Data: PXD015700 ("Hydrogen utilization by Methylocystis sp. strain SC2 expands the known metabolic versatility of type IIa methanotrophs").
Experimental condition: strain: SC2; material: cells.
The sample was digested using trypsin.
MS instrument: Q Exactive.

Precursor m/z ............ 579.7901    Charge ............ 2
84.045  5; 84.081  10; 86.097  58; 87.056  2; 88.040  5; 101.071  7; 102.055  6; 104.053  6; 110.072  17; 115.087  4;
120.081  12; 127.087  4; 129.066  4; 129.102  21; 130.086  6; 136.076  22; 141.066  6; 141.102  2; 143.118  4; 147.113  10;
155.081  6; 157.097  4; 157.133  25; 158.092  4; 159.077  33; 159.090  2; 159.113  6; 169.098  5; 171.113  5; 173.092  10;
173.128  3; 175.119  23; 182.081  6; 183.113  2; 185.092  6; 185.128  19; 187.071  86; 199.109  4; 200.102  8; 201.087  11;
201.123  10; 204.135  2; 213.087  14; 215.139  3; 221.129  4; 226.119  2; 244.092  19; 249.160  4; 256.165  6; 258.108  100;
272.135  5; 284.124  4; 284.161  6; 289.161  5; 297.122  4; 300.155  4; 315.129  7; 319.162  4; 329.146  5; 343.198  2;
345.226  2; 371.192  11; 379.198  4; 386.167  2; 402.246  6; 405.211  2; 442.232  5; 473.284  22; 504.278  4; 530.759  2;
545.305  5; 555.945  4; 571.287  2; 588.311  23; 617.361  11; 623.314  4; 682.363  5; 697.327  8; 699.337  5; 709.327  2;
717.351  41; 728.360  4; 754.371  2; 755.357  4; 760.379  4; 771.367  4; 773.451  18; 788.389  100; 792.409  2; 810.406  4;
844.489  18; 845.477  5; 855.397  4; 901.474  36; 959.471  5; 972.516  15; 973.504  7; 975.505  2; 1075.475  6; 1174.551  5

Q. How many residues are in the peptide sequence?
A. The peptide has 11 residues.

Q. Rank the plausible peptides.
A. DAALAEDALNR (confidence 99%)

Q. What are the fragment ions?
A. E-H2O immonium (84.045) | L/I immonium (86.097) | N immonium (87.056) | a(1) (88.040) | E immonium (102.055) | AL-CO internal (157.133) | y(1)-NH3 (158.092) | a(2) (159.077) | AE-CO internal (173.092) | y(1) (175.119) | AL internal (185.128) | b(2) (187.071) | AE internal (201.087) | AAL internal (256.165) | b(3) (258.108) | y(2)-NH3 (272.135) | y(2) (289.161) | DAL internal (300.155) | a(4) (343.198) | b(4) (371.192) | y(3) (402.246) | b(5) (442.232) | y(4) (473.284) | y(5) (588.311) | y(6)-H2O (699.337) | y(6) (717.351) | y(7)-NH3 (771.367) | y(7) (788.389) | y(8) (901.474) | y(9) (972.516)

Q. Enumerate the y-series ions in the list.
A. y1, y2, y3, y4, y5, y6, y7, y8 and y9.

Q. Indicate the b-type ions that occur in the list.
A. b2, b3, b4 and b5.